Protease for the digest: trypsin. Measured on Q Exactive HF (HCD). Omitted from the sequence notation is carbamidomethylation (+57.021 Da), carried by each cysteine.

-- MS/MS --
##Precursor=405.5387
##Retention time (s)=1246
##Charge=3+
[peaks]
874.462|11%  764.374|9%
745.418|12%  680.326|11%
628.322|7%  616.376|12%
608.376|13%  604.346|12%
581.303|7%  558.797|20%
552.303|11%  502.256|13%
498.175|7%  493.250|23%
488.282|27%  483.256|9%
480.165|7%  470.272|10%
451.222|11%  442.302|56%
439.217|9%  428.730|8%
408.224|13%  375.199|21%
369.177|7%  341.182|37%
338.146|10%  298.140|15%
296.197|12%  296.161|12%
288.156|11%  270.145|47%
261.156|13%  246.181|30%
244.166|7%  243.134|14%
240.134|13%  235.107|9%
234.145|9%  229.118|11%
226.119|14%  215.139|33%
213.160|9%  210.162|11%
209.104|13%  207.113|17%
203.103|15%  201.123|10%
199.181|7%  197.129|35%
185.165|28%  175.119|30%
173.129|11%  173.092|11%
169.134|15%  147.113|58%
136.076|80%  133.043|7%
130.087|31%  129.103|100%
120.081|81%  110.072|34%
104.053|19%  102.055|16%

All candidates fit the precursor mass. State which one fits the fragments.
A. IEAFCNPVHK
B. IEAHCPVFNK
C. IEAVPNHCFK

The peptide is IEAHCPVFNK (B). b and y ions matched to peaks: 3 for A, 7 for B and 3 for C.

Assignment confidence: confident
Ion assignments:
102.06	immonium E
110.07	immonium H
120.08	immonium F
129.10	y1-H2O
130.09	y1-NH3
133.04	immonium C(cam)
147.11	y1
215.14	a2
226.12	b4++
243.13	b2
261.16	y2
296.16	b3-H2O
338.15	int EAH
408.22	y3
498.18	int EAHC
604.35	y5
764.37	y6